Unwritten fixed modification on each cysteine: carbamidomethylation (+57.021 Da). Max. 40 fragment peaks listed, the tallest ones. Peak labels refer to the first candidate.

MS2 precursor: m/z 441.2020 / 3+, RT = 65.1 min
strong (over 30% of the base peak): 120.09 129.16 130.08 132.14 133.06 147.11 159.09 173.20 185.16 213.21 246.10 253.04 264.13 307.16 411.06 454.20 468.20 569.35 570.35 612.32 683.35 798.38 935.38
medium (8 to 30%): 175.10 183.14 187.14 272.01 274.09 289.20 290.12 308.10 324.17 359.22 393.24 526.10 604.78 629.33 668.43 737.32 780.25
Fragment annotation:
- 147.11: y1
- 307.16: y2
- 454.20: y3
- 612.32: y5
- 683.35: y6
- 798.38: y7
- 935.38: y8
- 468.20: y8++
- 604.78: y10++
- 129.16: y1-H2O
- 289.20: y2-H2O
- 183.14: b2-H2O
- 173.20: a2
- 359.22: a3
- 120.09: imm(F)
- 159.09: imm(W)
Potential peptides:
1. LSWHDAGTFCK (very strong, 99%)
Modifications: only the fixed ones | Chemical formula: C59H84N16O17S | Monoisotopic mass: 1320.5921 Da | Bond coverage: 8 of 10 | From protein: Plant heme peroxidase family profile domain-containing protein (AB1Y20_001053, A0AB34K9R8) | Protein positions: 61-71 | Protein's organism: Prymnesium parvum | Observed mass: 1320.584 Da | Order taken from the database: S2-W3, G7-T8

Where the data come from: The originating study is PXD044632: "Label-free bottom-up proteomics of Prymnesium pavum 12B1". The sample comes from Prymnesium parvum. Sample details: strain: 12B1; material: lyophilized cell pellet; extract: tryptic peptides (urea/SDS lysate). Protease used: trypsin. Precursors were fragmented using HCD; instrument: Orbitrap Fusion. Fragment tolerance: 0.5 m/z.